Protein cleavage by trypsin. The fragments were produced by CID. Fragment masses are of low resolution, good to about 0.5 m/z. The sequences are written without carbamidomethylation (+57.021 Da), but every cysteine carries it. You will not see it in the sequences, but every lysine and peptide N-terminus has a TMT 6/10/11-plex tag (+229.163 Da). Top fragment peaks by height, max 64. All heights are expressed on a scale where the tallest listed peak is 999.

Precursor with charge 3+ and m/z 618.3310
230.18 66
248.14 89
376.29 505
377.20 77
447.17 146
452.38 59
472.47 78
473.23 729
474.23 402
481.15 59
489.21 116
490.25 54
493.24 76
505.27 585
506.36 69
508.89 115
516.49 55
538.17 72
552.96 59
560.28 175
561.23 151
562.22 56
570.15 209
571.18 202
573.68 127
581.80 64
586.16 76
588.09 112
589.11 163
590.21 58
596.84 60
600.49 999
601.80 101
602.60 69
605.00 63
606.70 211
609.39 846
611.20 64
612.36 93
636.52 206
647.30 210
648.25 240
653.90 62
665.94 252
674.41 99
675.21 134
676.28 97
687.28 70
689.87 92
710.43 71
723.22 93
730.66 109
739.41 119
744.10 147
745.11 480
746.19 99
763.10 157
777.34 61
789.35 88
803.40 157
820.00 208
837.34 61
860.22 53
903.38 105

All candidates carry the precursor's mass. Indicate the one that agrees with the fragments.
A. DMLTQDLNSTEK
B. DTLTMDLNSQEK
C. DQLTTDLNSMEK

Best fit: C
Matches (b and y ions) = 5 for A, 5 for B and 9 for C.

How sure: 0.99
Assignments: y1 = 376.29 | y1 isotope = 377.20 | b6^2+ = 452.38 | b2 = 473.23 | y2 = 505.27 | y2 isotope = 506.36 | b7^2+ = 508.89 | b3 = 586.16 | b9-H2O^2+ = 600.49 | b9^2+ = 609.39 | p-H2O^3+ = 612.36 | y3 = 636.52 | b10-H2O^2+ = 665.94 | b10^2+ = 675.21 | b4 = 687.28 | y4 = 723.22 | b11^2+ = 739.41 | y5 = 837.34 | b6 = 903.38